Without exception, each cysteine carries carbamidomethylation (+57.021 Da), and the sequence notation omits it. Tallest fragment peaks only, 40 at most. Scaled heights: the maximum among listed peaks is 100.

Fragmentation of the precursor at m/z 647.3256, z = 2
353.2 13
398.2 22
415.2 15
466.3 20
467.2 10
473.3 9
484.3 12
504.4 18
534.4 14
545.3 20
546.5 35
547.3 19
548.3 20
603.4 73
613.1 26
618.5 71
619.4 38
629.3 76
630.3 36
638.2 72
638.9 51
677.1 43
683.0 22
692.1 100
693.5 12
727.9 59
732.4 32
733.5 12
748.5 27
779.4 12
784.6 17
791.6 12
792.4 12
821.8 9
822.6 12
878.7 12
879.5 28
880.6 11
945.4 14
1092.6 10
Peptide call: QTNAFLDS(fo)LTR (very low); else QTNAFLDSLT(fo)R (very low)
Measured neutral mass: 1292.637 Da
Annotated peaks for the first candidate:
638.2,precursor-18^2
619.4,y5
732.4,y6
879.5,y7
398.2,b4-17
545.3,b5-17
504.4,y4
415.2,b4
534.4,a5
733.5,y6 M+1
880.6,y7 M+1

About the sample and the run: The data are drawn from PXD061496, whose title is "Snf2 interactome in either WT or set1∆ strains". Species sampled: Saccharomyces cerevisiae. Recorded for this sample: material: Snf2-GFP affinity purification; extract: GFP nanobody pull-down, in-gel trypsin digest. Cleaved with trypsin. Acquisition instrument: Orbitrap Fusion. Fragment tolerance: 0.5 m/z.